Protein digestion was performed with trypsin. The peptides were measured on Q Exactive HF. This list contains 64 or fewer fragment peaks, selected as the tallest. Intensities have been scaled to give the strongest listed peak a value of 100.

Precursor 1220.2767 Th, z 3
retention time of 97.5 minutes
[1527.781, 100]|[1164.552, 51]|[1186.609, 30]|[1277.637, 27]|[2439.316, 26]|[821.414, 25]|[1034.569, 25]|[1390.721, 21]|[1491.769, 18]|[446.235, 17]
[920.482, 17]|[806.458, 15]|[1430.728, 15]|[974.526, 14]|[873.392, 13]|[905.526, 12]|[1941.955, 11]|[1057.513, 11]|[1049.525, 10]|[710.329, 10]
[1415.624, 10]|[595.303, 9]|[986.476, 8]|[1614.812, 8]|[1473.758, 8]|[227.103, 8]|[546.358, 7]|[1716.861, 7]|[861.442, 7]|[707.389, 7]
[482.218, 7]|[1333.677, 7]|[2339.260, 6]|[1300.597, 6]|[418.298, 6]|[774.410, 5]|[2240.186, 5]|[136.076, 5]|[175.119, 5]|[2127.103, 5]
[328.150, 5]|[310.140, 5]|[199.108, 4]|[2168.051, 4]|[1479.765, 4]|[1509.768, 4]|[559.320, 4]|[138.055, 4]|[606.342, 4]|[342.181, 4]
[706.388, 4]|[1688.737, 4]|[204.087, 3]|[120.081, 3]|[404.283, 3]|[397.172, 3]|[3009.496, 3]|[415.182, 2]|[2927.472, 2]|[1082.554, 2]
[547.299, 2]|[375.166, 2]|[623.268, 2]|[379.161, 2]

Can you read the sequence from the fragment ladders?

Precursor at m/z 1220.2767 and 3+, hence neutral mass 3657.808 Da.

Reading the y ions from the C-terminus, with water plus a proton (19.018) as the start:
y1 175.119: +156.101 = R
y? 446.235: +271.116 = possibly D + R
y? 559.320: +113.085 = L/I
y? 774.410: +215.090 = possibly N + T, or Q + S
y? 861.442: +87.032 = S
y? 974.526: +113.084 = L/I
y? 1186.609: +212.083 = possibly D + P
y? 1333.677: +147.068 = F
y? 1430.728: +97.051 = P
y? 1527.781: +97.053 = P
y? 1614.812: +87.031 = S
y? 1941.955: +327.143 = a gap of unknown composition
y? 2168.051: +226.096 = possibly E + P
Delta (MH+ - last y): 1490.76 = a gap of unknown composition

b series | from N-terminus | start H+ (1.007):
b1 418.298: +417.291 = L/I with the terminal +304.21
b2 546.358: +128.060 = Q
b3 706.388: +160.030 = C(+57.02)
b4 821.414: +115.026 = D
b5 920.482: +99.068 = V
b6 1049.525: +129.043 = E
b7 1164.552: +115.027 = D
b8 1277.637: +113.085 = L/I
b9 1390.721: +113.084 = L/I
b10 1491.769: +101.048 = T

These singly charged ions give only part of the sequence: [TMTpro]-LQC[Carbamidomethyl]DVEDLLT<226.096><327.143>SPPF<212.083>LS<215.090>L<271.116>R. Read L as L or I.

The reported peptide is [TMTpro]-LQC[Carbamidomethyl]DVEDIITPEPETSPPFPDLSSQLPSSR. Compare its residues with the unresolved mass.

- PE: calculated 226.095, observed 226.096
- PET: calculated 327.143, observed 327.143
- PD: calculated 212.080, observed 212.083
- SQ: calculated 215.091, observed 215.090
- PSS: calculated 271.117, observed 271.116
Its calculated mass is 3657.804 Da, and the precursor gives 3657.808.

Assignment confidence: confident
Peak labels:
* 1527.781 = y14
* 1164.552 = b7
* 1186.609 = y11
* 1277.637 = b8
* 821.414 = b4
* 1390.721 = b9
* 1491.769 = b10
* 446.235 = y4
* 920.482 = b5
* 1430.728 = y13
* 974.526 = y9
* 1941.955 = y18
* 1049.525 = b6
* 1614.812 = y15
* 1473.758 = b10-H2O
* 227.103 = int(PE)
* 546.358 = b2
* 861.442 = y8
* 1333.677 = y12
* 418.298 = b1
* 774.410 = y7
* 175.119 = y1
* 328.150 = int(TPE)
* 310.140 = int(TPE-H2O)
* 199.108 = int(TP)
* 2168.051 = y20
* 1509.768 = y14-H2O
* 559.320 = y5
* 342.181 = int(PPF)
* 706.388 = b3
* 120.081 = imm(F)
* 415.182 = int(PETS)